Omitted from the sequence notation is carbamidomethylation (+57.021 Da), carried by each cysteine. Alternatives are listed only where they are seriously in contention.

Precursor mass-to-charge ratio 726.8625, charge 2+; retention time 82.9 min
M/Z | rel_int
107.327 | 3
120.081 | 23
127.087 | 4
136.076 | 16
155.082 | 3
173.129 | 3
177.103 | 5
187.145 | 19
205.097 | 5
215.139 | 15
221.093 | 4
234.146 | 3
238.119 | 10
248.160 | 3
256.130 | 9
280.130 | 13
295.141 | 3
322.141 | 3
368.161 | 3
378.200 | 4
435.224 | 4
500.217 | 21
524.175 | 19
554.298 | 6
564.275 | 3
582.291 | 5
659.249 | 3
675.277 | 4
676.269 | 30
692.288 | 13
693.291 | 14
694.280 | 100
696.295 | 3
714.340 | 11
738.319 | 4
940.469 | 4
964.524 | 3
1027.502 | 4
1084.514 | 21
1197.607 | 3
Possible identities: {"GPTLGSIETSDFTK": "probable"}
Mods: none | Monoisotopic mass: 1451.7144 Da | Precursor error: -2.7 ppm | Intensity explained: 21% | Backbone bonds with an ion: 6 of 13 | Taxon: Mus musculus | Measured neutral mass: 1451.710 Da | Order not shown by the fragments: G1-P2, I7-F12, T13-K14
Ions assigned: 120.08 -> F immonium | 127.09 -> a2 | 155.08 -> b2 | 238.12 -> b3-H2O | 248.16 -> y2 | 256.13 -> b3 | 378.20 -> y3-NH3 | 940.47 -> y8 | 1027.50 -> y9 | 1084.51 -> y10 | 1197.61 -> y11

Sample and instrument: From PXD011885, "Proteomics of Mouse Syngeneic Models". Sample organism: Mus musculus. Conditions of this sample: strain: F9; tumor type: teratocarcinoma; extract: membrane-enriched fraction. The protease used was trypsin. Instrument used: Q Exactive. Fragmentation used: HCD.